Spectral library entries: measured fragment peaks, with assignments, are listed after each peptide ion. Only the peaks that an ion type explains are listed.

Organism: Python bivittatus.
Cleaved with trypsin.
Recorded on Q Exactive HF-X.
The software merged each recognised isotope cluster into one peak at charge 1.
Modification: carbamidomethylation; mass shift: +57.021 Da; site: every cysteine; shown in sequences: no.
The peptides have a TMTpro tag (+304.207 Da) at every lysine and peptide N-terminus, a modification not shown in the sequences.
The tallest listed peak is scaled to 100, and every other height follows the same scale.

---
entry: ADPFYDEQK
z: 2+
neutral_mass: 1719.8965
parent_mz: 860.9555
peakList:
  136.0757: 13  # imm Y
  305.2143: 32  # intact tag
  376.2512: 22  # b1
  451.3197: 36  # y1
  491.2780: 100  # b2
  579.3789: 11  # y2
  708.4206: 19  # y3
  735.3979: 10  # b4
  823.4474: 12  # y4
  1230.6334: 51  # y7
ID confidence: very high

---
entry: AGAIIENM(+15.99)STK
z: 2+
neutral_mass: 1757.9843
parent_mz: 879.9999
peakList:
  305.2144: 22  # intact tag
  348.2561: 7  # a1
  376.2511: 29  # b1
  433.2731: 11  # b2
  451.3198: 38  # y1
  504.3098: 37  # b3
  552.3677: 16  # y2
  589.3993: 9  # a4
  617.3941: 42  # b4
  639.3994: 18  # y3
  722.4364: 13  # y4-64
  730.4777: 28  # b5
  836.4800: 13  # y5-64
  859.5200: 24  # b6
  900.4776: 11  # y5
  965.5217: 19  # y6-64
  973.5616: 17  # b7
  1029.5204: 9  # y6
  1056.5997: 8  # b8-64
  1078.6071: 21  # y7-64
  1142.6044: 7  # y7
  1191.6893: 8  # y8-64
  1319.7513: 15  # y10-64
  1758.9897: 100  # prec
ID confidence: very high

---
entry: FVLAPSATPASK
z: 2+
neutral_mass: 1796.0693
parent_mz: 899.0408
peakList:
  305.2145: 17  # intact tag
  357.1770: 4  # internal PSAT
  424.2881: 17  # a1
  451.3200: 21  # y1
  452.2831: 63  # b1
  523.3566: 10  # a2
  538.3524: 20  # y2
  551.3517: 68  # b2
  609.3903: 3  # y3
  636.4413: 7  # a3
  664.4357: 82  # b3
  706.4415: 95  # y4
  735.4729: 100  # b4
  807.4896: 19  # y5
  878.5281: 7  # y6
  965.5597: 3  # y7
  1044.6018: 8  # y8-18
  1062.6118: 87  # y8
  1091.6420: 15  # b8
  1133.6490: 25  # y9
ID confidence: very high

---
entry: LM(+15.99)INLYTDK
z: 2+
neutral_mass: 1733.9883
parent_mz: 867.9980
peakList:
  136.0758: 17  # imm Y
  305.2145: 49  # intact tag
  390.3037: 29  # a1
  418.2986: 61  # b1
  451.3202: 100  # y1
  501.3361: 20  # b2-64
  565.3333: 16  # b2
  566.3475: 16  # y2
  614.4197: 12  # b3-64
  667.3949: 30  # y3
  678.4172: 9  # b3
  728.4628: 22  # b4-64
  792.4607: 14  # b4
  830.4590: 34  # y4
  841.5479: 22  # b5-64
  905.5460: 14  # b5
  943.5422: 14  # y5
  1004.6102: 17  # b6-64
  1057.5856: 26  # y6
  1220.6863: 19  # b8-64
  1253.7085: 20  # y8-64
  1284.6814: 10  # b8
ID confidence: very high